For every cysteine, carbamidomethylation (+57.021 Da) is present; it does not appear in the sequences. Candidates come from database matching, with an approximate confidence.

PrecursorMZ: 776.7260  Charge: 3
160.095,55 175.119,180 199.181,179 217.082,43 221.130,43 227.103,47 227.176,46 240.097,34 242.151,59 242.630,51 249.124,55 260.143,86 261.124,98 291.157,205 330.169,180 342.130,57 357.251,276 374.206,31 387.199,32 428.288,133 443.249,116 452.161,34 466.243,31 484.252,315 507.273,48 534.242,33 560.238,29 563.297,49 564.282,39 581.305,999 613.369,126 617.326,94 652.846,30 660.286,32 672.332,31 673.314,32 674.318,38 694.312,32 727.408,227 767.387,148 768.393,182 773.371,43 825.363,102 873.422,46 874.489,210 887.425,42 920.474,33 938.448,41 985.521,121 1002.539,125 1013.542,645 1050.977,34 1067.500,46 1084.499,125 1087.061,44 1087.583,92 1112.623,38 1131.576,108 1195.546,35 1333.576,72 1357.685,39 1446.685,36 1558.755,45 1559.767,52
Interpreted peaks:
  260.14 b2
  357.25 y3
  374.21 internal PYL
  428.29 y4
  452.16 internal CYQ
  534.24 b8-NH3(2+)
  613.37 y6
  727.41 y7
  768.39 y13(2+)
  825.36 internal PYLCYQ
  874.49 y8
  985.52 y9-NH3
  1002.54 y9
  1084.50 b8
  1131.58 y10
Ranking:
- MKPYLCYQLEQFNGQAPLK, 99%
Modified residues: only the fixed ones; Molecular formula: C106H162N26O29S2; Theoretical neutral mass: 2327.1442 Da; Error: +5.1 ppm; Share of listed intensity explained: 29%; Backbone bonds with an ion: 10 of 18; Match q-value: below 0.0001; From protein: DNA dC->dU-editing enzyme APOBEC-3 (Apobec3, Q99J72); Protein positions: 270-288; Order not fixed by the main ion series: M1-K2, P3-C6, Y7-Q8, G14-Q15, P17-K19

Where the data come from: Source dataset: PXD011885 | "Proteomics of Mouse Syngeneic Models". This sample is of Mus musculus origin. The protein sample was treated with trypsin for digestion. Precursors were fragmented using HCD; instrument: Q Exactive.